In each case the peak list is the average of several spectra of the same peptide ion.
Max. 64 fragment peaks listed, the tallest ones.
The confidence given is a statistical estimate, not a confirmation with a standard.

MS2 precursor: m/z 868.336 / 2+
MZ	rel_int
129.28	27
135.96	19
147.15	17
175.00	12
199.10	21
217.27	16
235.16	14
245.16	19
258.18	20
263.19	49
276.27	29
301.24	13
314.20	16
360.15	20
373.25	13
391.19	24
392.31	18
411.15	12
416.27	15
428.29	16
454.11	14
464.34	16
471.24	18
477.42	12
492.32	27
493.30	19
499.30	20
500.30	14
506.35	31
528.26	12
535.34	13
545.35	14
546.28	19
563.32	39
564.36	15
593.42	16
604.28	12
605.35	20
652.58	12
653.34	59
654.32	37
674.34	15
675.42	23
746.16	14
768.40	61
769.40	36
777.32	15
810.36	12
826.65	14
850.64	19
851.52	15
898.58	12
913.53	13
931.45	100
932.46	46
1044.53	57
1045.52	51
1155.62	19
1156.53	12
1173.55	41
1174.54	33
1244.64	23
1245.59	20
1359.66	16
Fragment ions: 147.15: y1, 276.27: y2, 391.19: y3, 506.35: y4, 653.34: y5, 768.40: y6, 931.45: y7, 1044.53: y8, 1173.55: y9, 1244.64: y10, 263.19: b2, 492.32: b4, 563.32: b5, 129.28: y1-H2O, 373.25: y3-H2O, 1155.62: y9-H2O, 245.16: b2-H2O, 360.15: b3-H2O, 545.35: b5-H2O, 546.28: b5-NH3, 674.34: b6-H2O, 675.42: b6-NH3, 235.16: a2, 535.34: a5, 564.36: b5 13C, 769.40: y6 13C, 932.46: y7 13C, 1174.54: y9 13C, 1245.59: y10 13C
Potential peptides:
#1 M(ox)DDNAELYDFDDEK (99%)
Mods: oxidation on M1
Monoisotopic mass: 1734.6567 Da
Matched intensity: 60%
Order not fixed by the main ion series: M1-D2, D3-N4

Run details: Origin (species): Zea mays. Fragmentation: HCD. Fragment m/z values are accurate only to about 0.5.